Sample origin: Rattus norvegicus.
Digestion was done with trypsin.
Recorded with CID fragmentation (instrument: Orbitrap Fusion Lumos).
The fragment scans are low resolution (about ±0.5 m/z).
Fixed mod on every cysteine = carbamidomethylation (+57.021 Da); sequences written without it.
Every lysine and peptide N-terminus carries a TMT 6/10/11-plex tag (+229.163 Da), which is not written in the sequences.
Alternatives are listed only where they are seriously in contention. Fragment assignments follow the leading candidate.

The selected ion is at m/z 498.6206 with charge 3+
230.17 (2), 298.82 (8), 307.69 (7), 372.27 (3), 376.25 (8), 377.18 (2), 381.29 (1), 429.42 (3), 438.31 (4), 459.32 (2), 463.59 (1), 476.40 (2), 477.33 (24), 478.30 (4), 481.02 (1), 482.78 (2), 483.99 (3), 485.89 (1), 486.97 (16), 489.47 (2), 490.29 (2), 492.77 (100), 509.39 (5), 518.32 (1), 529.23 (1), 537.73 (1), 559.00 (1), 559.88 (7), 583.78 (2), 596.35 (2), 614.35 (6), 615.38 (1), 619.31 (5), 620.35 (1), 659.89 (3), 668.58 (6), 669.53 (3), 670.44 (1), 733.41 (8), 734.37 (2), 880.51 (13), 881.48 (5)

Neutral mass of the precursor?
The calculation (m/z − 1.00728) × 3 returns 1492.840 Da.

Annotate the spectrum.
307.69 y3++ | 372.27 y4-H2O++ | 376.25 y1+ | 429.42 y5-H2O++ | 438.31 y5++ | 477.33 y2+ | 478.30 y2+ 13C | 492.77 parent-H2O+++ | 509.39 b6++ | 614.35 y3+ | 615.38 y3+ 13C | 619.31 b3+ | 620.35 b3+ 13C | 733.41 b4+ | 734.37 b4+ 13C | 880.51 b5+ | 881.48 b5+ 13C

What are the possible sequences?
FIENFHTK 99%

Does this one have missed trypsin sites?
It has none.